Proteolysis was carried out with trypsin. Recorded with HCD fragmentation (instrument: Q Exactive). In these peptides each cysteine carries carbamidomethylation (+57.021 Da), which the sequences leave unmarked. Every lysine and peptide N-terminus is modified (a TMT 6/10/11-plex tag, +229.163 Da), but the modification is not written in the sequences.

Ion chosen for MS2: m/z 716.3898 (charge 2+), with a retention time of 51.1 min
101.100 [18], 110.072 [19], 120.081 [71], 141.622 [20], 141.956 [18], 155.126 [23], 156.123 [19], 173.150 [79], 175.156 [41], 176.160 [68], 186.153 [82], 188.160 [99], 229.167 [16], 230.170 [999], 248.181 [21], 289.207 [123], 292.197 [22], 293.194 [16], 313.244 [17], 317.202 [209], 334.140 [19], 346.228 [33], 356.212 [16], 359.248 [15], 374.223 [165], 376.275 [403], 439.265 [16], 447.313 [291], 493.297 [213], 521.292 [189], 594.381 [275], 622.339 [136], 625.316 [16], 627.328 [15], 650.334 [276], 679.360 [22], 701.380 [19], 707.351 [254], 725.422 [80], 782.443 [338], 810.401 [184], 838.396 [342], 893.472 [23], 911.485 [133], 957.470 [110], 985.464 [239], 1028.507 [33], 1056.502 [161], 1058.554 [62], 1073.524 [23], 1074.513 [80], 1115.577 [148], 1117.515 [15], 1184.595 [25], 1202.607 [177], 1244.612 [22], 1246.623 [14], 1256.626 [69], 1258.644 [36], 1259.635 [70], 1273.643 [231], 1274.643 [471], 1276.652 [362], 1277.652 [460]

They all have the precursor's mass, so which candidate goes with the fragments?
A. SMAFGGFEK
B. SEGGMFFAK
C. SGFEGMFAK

It is C, SGFEGMFAK.

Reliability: 99%
Ions assigned: 120.08 = Imm-F, 230.17 = whole tag, 289.21 = a1, 317.20 = b1, 334.14 = int GFE, 346.23 = a2, 356.21 = b2-H2O, 359.25 = y1-NH3, 374.22 = b2, 376.28 = y1, 447.31 = y2, 493.30 = a3, 521.29 = b3, 594.38 = y3, 622.34 = a4, 650.33 = b4, 679.36 = a5, 707.35 = b5, 725.42 = y4, 782.44 = y5, 810.40 = a6, 838.40 = b6, 893.47 = y6-H2O, 911.49 = y6, 957.47 = a7, 985.46 = b7, 1028.51 = a8, 1056.50 = b8, 1058.55 = y7, 1115.58 = y8